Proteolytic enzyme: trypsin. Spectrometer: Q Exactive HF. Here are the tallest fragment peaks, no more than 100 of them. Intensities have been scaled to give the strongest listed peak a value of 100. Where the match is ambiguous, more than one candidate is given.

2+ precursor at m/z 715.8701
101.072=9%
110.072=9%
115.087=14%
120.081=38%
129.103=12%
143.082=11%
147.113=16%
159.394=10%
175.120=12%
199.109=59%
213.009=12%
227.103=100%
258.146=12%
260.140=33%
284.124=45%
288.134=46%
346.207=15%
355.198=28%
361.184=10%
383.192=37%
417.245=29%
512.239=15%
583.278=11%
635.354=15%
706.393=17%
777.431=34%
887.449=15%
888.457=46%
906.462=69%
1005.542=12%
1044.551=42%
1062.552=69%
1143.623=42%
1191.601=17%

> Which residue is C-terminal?
Lysine (K)

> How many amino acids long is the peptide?
Residues: 15.

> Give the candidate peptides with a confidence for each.
1. AAPEGVEAAFAAAQK, 99%

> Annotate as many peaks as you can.
227.103 → internal-PE
1062.552 → y11
906.462 → y9
199.109 → internal-PE-CO
888.457 → y9-H2O
284.124 → internal-PEG
1044.551 → y11-H2O
120.081 → F immonium
383.192 → internal-PEGV
777.431 → y8
417.245 → y4
706.393 → y7
1191.601 → y12
147.113 → y1
512.239 → internal-PEGVE
346.207 → y3
635.354 → y6
115.087 → a2
258.146 → y2-NH3
129.103 → y1-H2O
1005.542 → y10
143.082 → b2
361.184 → internal-AAFA
101.072 → Q immonium